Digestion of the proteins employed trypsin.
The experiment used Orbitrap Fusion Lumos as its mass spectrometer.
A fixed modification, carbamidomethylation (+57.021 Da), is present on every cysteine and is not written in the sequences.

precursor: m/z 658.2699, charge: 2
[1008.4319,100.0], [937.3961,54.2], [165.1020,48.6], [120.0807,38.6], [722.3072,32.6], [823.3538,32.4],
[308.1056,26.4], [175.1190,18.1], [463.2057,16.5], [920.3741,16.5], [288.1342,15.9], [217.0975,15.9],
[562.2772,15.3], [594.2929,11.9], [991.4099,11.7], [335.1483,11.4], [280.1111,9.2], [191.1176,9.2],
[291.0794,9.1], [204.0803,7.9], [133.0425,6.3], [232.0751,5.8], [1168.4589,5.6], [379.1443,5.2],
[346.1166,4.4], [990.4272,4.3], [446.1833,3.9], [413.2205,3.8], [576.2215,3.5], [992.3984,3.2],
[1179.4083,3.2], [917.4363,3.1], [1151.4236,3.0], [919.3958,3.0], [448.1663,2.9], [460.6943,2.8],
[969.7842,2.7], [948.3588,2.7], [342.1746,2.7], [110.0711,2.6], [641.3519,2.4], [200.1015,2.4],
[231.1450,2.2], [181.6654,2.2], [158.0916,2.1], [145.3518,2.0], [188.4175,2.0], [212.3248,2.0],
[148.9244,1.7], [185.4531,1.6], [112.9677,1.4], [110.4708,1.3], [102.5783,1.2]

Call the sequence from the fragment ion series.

Precursor m/z = 658.2699, charge = 2+, neutral mass = 1314.525 Da.

y ions, from the C-terminus, starting at water plus a proton (19.018):
y1 175.1190: +156.1012 = R
y2 335.1483: +160.0293 = C(+57.02)
y3 463.2057: +128.0574 = Q
y4 562.2772: +99.0715 = V
y5 722.3072: +160.0300 = C(+57.02)
y6 823.3538: +101.0466 = T
y7 937.3961: +114.0423 = N
y8 1008.4319: +71.0358 = A
y9 1168.4589: +160.0270 = C(+57.02)
MH+ minus the last y ion: 147.07 = F

b fragments, read from the N-terminus, starting with one proton (1.007):
b2 308.1056: +307.0983 = a gap that fits C(+57.02) + F (order open)
b3 379.1443: +71.0387 = A

This spectrum was matched to FCANTCVQCR, which has a computed mass of 1314.527 Da.

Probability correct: 99%
Labelled peaks: {"120.08": "Imm-F", "133.04": "Imm-C(cam)", "158.09": "y1-NH3", "175.12": "y1", "204.08": "internal-CA-CO", "232.08": "internal-CA", "280.11": "a2", "308.11": "b2", "335.15": "y2", "346.12": "internal-CAN", "379.14": "b3", "446.18": "y3-NH3", "460.69": "y7-NH3++", "463.21": "y3", "562.28": "y4", "576.22": "b5-H2O", "722.31": "y5", "823.35": "y6", "919.40": "y7-H2O", "920.37": "y7-NH3", "937.40": "y7", "990.43": "y8-H2O", "991.41": "y8-NH3", "1008.43": "y8", "1151.42": "y9-NH3", "1168.46": "y9"}